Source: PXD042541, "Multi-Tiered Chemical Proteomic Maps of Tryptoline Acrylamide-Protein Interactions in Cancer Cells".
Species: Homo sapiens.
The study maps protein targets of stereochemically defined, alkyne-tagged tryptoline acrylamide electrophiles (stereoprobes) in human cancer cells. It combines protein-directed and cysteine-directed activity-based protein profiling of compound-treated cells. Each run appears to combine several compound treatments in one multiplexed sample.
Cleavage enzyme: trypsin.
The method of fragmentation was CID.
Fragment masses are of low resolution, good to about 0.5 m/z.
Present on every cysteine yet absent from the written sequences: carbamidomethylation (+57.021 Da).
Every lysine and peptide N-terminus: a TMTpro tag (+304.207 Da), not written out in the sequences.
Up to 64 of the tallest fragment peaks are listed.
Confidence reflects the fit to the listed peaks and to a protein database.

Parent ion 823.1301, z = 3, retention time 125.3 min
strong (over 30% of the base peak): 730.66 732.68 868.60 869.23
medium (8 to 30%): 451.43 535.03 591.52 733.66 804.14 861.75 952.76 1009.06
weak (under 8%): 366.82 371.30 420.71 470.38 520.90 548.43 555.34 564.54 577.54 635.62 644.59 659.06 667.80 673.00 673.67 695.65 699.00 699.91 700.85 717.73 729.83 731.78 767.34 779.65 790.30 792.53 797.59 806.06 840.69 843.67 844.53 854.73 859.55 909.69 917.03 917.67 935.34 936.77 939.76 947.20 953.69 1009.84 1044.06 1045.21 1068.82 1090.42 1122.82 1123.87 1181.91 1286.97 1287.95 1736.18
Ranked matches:
* DLAHVVEIYDFEPALK (0.99)
Calculated monoisotopic mass: 2466.3656 Da | Precursor error: +1.2 ppm | Explained intensity: 74% | Bonds covered: 11 of 15 | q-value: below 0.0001 | From protein: R3H and coiled-coil domain-containing protein 1 (R3HCC1, Q9Y3T6) | Residues: 315-330 | Organism: Homo sapiens | Residues whose order the peaks leave open: D1-H4
Peak assignments:
451.43 y1
564.54 y2
732.68 y4
861.75 y5
1123.87 y7
1286.97 y8
371.30 b4++
939.76 b6
470.38 b6++
535.03 b7++
1181.91 b8
591.52 b8++
673.00 b9++
730.66 b10++
804.14 b11++
868.60 b12++
917.03 b13++
952.76 b14++
843.67 y5-H2O
859.55 b12-H2O++
1009.06 b15++ or y6
733.66 y4 M+1
844.53 y5-H2O M+1
1287.95 y8 M+1